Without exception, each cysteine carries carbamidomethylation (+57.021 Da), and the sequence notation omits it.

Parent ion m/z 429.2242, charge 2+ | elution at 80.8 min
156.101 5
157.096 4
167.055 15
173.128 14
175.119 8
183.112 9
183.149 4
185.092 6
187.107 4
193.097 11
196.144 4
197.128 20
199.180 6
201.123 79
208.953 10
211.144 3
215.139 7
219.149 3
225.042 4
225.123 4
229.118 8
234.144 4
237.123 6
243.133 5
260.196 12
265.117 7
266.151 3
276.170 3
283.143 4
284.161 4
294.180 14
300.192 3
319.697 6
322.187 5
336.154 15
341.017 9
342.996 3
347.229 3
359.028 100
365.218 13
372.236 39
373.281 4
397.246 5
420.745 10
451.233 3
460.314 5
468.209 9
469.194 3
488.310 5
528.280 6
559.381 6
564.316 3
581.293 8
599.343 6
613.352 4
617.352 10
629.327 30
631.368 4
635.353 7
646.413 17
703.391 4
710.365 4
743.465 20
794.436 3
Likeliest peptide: DITYAFK (fair)
Observed mass: 856.434 Da
Peak assignments:
  294.180 y2
  365.218 y3
  528.280 y4
  629.327 y5
  229.118 b2
  276.170 y2-H2O
  201.123 a2
  336.154 internal-TYA

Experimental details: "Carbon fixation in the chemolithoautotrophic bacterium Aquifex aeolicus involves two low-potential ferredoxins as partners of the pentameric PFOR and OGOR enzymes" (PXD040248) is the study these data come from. In terms of species, the sample is from Aquifex aeolicus. Sample conditions: strain: VF5; material: cells; medium: SME mineral medium with thiosulfate under H2/CO2; time: late exponential phase; extract: total protein extract (5% SDS), S-Trap digestion. Peptides were generated by digestion with trypsin. Instrument: Q Exactive; fragmentation: HCD.